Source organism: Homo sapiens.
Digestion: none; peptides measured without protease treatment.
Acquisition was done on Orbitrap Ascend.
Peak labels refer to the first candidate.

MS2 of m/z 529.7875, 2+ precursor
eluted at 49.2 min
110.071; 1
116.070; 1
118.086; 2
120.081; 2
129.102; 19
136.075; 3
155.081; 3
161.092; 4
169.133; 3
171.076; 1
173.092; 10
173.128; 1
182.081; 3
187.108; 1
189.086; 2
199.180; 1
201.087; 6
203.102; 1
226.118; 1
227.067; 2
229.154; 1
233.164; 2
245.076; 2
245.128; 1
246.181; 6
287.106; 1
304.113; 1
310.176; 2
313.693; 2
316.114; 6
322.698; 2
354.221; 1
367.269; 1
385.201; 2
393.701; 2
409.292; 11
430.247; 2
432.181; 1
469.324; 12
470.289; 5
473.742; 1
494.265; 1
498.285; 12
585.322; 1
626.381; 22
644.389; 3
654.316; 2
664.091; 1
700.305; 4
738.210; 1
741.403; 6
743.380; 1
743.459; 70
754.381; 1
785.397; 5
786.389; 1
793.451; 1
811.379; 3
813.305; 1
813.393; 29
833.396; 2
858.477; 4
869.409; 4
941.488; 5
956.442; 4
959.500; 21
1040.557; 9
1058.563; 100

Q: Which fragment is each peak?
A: y1 (118.086), y2 (246.181), y6 (743.459), y8++ (494.265), b2 (201.087), b3 (316.114), b6 (700.305), b7 (813.393), b8 (941.488), y2-NH3 (229.154), a2 (173.092), a7 (785.397), prec (1058.563), internal PRM (385.201), internal PRMI (498.285), internal PRMIK (626.381)

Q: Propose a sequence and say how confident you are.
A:
1. AEDPRMIKV (0.99)

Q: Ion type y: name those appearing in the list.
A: y1, y2, y6 and y8.